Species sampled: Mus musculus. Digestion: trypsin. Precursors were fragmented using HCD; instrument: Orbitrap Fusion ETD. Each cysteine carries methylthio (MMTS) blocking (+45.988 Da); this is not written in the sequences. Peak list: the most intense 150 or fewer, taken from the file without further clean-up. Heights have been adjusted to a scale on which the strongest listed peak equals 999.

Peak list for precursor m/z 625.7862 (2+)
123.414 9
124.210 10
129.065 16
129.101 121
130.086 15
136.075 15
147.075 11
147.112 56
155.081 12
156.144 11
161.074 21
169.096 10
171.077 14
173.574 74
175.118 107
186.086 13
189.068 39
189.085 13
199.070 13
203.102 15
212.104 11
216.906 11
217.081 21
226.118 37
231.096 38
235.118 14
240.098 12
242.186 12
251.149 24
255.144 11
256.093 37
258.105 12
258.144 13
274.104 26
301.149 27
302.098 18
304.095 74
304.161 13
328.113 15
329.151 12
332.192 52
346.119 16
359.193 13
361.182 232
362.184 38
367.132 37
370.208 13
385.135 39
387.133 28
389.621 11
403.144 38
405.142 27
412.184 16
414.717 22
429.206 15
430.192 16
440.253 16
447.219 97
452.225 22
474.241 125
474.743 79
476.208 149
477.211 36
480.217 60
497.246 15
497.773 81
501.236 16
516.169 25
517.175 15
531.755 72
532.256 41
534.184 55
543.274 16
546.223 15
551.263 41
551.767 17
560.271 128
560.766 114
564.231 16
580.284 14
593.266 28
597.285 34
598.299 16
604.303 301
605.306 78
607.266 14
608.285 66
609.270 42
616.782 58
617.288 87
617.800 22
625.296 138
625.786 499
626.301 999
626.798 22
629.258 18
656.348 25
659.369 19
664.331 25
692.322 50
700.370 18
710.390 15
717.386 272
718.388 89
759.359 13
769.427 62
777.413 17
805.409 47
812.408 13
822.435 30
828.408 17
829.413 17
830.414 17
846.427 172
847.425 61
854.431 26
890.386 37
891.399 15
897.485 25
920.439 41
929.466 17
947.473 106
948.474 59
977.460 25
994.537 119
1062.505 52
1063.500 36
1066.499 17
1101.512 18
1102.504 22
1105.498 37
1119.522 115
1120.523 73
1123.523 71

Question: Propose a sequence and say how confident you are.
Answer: MGDTEIKDGER [secure, 99%]

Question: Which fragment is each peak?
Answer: 625.786 precursor²⁺, 604.303 y5, 717.386 y6, 361.182 y3, 846.427 y7, 476.208 y4, 474.241 y8²⁺, 1119.522 y10, 175.118 y1, 947.473 y8, 718.388 y6 M+1, 617.288 precursor-H2O²⁺ M+1, 474.743 y8²⁺ M+1, 605.306 y5 M+1, 304.095 b3, 1120.523 y10 M+1, 531.755 y9²⁺, 847.425 y7 M+1, 948.474 y8 M+1, 616.782 precursor-H2O²⁺, 534.184 b5, 1062.505 y9, 551.263 y10-H2O²⁺, 532.256 y9²⁺ M+1, 189.068 b2, 362.184 y3 M+1, 231.096 int TE, 403.144 int GDTE, 890.386 b8, 256.093 int GDT-H2O, 477.211 y4 M+1, 1063.500 y9 M+1, 387.133 b4-H2O, 301.149 int KDG, 405.142 b4, 274.104 int GDT, 516.169 b5-H2O, 1102.504 y10-NH3, 414.717 y7-H2O²⁺, 217.081 int DT, 161.074 a2, 629.258 b6-H2O, 302.098 int DGE, 1101.512 y10-H2O, 551.767 y10-H2O²⁺ M+1, 929.466 y8-H2O, 430.192 int KDGE, 203.102 int TE-CO, 517.175 b5-H2O M+1, 199.070 int DT-H2O, 304.161 y2, 359.193 y6²⁺, 189.085 int DT-CO, 242.186 int IK

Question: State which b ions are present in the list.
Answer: b2, b3, b4, b5 and b8.